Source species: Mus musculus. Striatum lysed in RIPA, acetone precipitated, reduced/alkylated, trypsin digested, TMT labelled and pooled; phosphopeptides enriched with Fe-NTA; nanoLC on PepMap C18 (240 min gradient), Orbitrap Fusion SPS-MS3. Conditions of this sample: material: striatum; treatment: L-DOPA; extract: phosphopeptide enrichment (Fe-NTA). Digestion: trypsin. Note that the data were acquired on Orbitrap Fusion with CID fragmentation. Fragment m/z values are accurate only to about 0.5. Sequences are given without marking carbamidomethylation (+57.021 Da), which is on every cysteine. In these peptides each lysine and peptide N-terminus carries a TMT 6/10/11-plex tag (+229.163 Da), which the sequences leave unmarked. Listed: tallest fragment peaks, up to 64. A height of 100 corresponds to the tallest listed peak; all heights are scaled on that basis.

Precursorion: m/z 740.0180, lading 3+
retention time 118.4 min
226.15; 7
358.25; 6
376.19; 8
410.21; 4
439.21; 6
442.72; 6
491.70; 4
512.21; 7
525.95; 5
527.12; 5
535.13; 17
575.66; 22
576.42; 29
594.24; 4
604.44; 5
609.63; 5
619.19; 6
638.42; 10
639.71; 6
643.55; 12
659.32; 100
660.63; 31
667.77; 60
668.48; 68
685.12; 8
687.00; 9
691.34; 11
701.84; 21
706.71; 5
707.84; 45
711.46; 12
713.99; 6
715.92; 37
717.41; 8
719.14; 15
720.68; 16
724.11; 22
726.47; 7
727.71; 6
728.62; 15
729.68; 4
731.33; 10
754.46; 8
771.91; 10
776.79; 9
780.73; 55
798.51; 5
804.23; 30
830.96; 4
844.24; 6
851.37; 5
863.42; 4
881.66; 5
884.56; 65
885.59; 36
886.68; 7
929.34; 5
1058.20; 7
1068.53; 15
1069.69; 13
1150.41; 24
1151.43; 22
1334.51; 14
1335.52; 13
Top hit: QPGFPQPSPSDDPSLS(ph)PR, probability 0.80; or QPGFPQPSPSDDPS(ph)LSPR, probability 0.10
These differ only in where the modification sits.
Protein's organism: Mus musculus
Measured neutral mass: 2217.032 Da
Matched peaks (best match): 358.25 -> b1, 439.21 -> y3, 512.21 -> b3, 535.13 -> y4-NH3 or b8²⁺, 575.66 -> y10²⁺, 619.19 -> y11²⁺, 638.42 -> y6-H3PO4, 659.32 -> b4, 667.77 -> y12²⁺, 707.84 -> prec-H3PO4³⁺, 731.33 -> y14-H3PO4²⁺, 780.73 -> y14²⁺, 851.37 -> y7, 884.56 -> b6, 885.59 -> b6 isotope, 1068.53 -> b8, 1150.41 -> y10, 1151.43 -> y10 isotope, 1334.51 -> y12, 1335.52 -> y12 isotope